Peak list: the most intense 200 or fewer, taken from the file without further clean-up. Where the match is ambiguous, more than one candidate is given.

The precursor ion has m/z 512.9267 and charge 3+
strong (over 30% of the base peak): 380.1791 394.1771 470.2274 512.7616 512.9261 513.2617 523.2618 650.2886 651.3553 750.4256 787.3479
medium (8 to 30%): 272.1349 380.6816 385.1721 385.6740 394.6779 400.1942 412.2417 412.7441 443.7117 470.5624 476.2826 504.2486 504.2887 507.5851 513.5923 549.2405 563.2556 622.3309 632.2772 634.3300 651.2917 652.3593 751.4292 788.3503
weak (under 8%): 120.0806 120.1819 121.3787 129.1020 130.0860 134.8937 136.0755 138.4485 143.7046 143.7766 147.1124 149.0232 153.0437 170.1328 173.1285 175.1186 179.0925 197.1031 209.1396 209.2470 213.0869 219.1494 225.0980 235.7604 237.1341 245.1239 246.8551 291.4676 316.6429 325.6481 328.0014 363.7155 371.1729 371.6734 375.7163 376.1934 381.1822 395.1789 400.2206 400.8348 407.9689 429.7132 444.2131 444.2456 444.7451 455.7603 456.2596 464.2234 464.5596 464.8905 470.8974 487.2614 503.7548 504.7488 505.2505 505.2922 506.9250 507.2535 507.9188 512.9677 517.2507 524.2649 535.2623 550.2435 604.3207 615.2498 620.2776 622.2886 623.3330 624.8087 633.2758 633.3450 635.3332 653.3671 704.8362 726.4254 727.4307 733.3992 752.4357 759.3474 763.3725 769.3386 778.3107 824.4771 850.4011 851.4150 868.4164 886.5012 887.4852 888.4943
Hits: {"RDQYSHVFSNRK": "99%"}
Molecular formula: C66H101N23O20; Precursor mass error: -0.7 ppm; Bond coverage: 8 of 11; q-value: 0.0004; Precursor neutral mass: 1535.758 Da
Fragment ions: 120.0806 = imm. F; 129.1020 = y1-H2O; 130.0860 = y1-NH3; 136.0755 = imm. Y; 147.1124 = y1; 197.1031 = internal-SH-CO; 209.1396 = internal-HV-CO; 225.0980 = internal-SH; 237.1341 = internal-HV; 272.1349 = b2; 316.6429 = b5-H2O++; 325.6481 = b5++; 375.7163 = y6++; 385.1721 = b6-H2O++; 385.6740 = b6-H2O++ isotope; 394.1771 = b6++; 394.6779 = b6++ isotope; 395.1789 = b6++ 2nd isotope; 400.1942 = b3; 443.7117 = b7++; 444.2131 = b7++ isotope; 444.2456 = y7++; 444.7451 = y7++ isotope; 487.2614 = y4-NH3; 504.2887 = y4; 505.2505 = internal-FSNR; 505.2922 = y4 isotope; 506.9250 = precursor-H2O+++; 507.2535 = precursor-NH3+++; 507.5851 = precursor-NH3+++ isotope; 507.9188 = precursor-NH3+++ 2nd isotope; 512.9261 = precursor+++; 517.2507 = b8++; 535.2623 = a4; 563.2556 = b4; 624.8087 = y10-NH3++; 632.2772 = b5-H2O; 633.2758 = b5-H2O isotope; 633.3450 = y5-H2O; 634.3300 = y5-NH3; 635.3332 = y5-NH3 isotope; 650.2886 = b5; 651.2917 = b5 isotope; 651.3553 = y5; 652.3593 = y5 isotope; 653.3671 = y5 2nd isotope; 733.3992 = y6-NH3; 750.4256 = y6; 751.4292 = y6 isotope; 752.4357 = y6 2nd isotope; 759.3474 = a6; 769.3386 = b6-H2O; 787.3479 = b6; 788.3503 = b6 isotope; 887.4852 = y7; 888.4943 = y7 isotope

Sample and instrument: Enzyme used for proteolysis: trypsin. Analysis was carried out on Orbitrap Fusion.